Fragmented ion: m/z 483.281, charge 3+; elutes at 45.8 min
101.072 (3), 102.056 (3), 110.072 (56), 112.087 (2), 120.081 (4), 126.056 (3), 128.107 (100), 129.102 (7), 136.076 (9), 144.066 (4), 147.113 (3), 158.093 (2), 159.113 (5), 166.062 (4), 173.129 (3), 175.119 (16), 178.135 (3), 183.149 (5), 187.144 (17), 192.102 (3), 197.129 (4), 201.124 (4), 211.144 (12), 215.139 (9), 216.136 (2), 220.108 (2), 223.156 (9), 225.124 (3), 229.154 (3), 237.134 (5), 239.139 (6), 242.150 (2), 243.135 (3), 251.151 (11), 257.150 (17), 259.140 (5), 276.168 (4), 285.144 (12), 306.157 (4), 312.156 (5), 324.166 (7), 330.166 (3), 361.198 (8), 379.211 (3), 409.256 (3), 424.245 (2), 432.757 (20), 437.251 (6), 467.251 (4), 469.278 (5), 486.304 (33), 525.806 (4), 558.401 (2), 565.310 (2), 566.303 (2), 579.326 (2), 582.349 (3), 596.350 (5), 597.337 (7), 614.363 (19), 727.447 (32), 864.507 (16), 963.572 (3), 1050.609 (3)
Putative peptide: [Acetyl]-LELSVHLQPITR
Assignment confidence: 0.85
PTMs: acetylation on the N-terminus
Elemental formula: C65H110N18O19
Theoretical neutral mass: 1446.8195 Da
Explained intensity: 88%
Cleavages seen: 9 of 11
Fragment ions: a1 = 128.107 | imm. H = 110.072 | y4 = 486.304 | y6 = 727.447 | y7^2+ = 432.757 | y5 = 614.363 | a2 = 257.150 | IT-CO internal = 187.144 | y7 = 864.507 | y1 = 175.119 | b2 = 285.144 | PI internal = 211.144 | HL internal = 251.151 | HL-CO internal = 223.156 | IT internal = 215.139 | b6^2+ = 361.198 | y5-NH3 = 597.337 | SVH internal = 324.166 | LSVH internal = 437.251 | y2-NH3 = 259.140 | y4-NH3 = 469.278 | VH internal = 237.134 | PI-CO internal = 183.149 | ELS-H2O internal = 312.156 | y5-H2O = 596.350 | SVH-H2O internal = 306.157 | y9^2+ = 525.806 | LS internal = 201.124 | b4-H2O = 467.251 | y2 = 276.168 | IT-H2O internal = 197.129 | imm. Q = 101.072 | imm. E = 102.056 | EL internal = 243.135 | ELS internal = 330.166 | HLQ internal = 379.211 | EL-H2O internal = 225.124 | y10^2+ = 582.349 | y8 = 963.572 | LS-CO internal = 173.129 | y9 = 1050.609 | y1-NH3 = 158.093 | imm. R-NH3 = 112.087 | y7-NH3^2+ = 424.245 | LQ internal = 242.150

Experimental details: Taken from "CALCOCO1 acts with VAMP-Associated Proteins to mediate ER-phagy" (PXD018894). The sample was sourced from Homo sapiens. Sample details: strain: Flp-In T-REx HEK293; material: cell lysate; genotype: stable expression of EGFP-CALCOCO1; treatment: bait: EGFP-CALCOCO1; extract: GFP immunoprecipitate. Proteins were cut into peptides with trypsin. MS2 spectra: HCD, acquired on Q Exactive.